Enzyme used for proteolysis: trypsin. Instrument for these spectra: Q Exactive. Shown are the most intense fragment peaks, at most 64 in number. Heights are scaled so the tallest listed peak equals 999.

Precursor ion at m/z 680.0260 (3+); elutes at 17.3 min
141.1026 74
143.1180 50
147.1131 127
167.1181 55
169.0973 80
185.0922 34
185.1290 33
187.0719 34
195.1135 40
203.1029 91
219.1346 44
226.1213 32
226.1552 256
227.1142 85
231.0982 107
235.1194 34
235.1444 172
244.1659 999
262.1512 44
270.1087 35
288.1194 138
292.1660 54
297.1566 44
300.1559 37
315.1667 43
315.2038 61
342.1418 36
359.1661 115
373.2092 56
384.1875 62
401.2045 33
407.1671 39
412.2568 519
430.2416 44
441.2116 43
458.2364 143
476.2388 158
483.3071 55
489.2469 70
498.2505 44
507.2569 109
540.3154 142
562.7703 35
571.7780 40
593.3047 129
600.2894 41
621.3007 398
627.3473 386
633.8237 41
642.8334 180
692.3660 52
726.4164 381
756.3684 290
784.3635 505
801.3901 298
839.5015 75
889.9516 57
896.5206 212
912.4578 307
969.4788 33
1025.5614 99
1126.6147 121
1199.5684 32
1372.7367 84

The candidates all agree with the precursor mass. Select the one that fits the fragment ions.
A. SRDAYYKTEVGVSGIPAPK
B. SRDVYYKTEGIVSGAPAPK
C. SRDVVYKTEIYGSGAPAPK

(B)
Series b and y, matched ions: 5 for A, 20 for B and 8 for C.

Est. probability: 99%
Annotation: y1 at 147.1131 | y2 at 244.1659 | y3 at 315.2038 | y4 at 412.2568 | y6 at 540.3154 | y7 at 627.3473 | y8 at 726.4164 | y9 at 839.5015 | y10 at 896.5206 | y11 at 1025.5614 | y12 at 1126.6147 | b3 at 359.1661 | b4 at 458.2364 | b5 at 621.3007 | b6 at 784.3635 | b7 at 912.4578 | b8(2+) at 507.2569 | b9(2+) at 571.7780 | b10 at 1199.5684 | b10(2+) at 600.2894 | y2-H2O at 226.1552 | y6-NH3(2+) at 262.1512 | b2-NH3 at 227.1142 | b3-NH3 at 342.1418 | b4-NH3 at 441.2116 | b8-H2O(2+) at 498.2505 | b9-H2O(2+) at 562.7703 | a4 at 430.2416 | a5 at 593.3047 | a6 at 756.3684 | int AP-CO at 141.1026 | int AP at 169.0973 | int EG at 187.0719 | int TE-CO at 203.1029 | int GAP at 226.1213 | int TE at 231.0982 | int TEG-H2O at 270.1087 | int TEG at 288.1194 | int YK at 292.1660 | int GAPA at 297.1566 | int EGI at 300.1559 | int VSGA at 315.1667 | int TEGI at 401.2045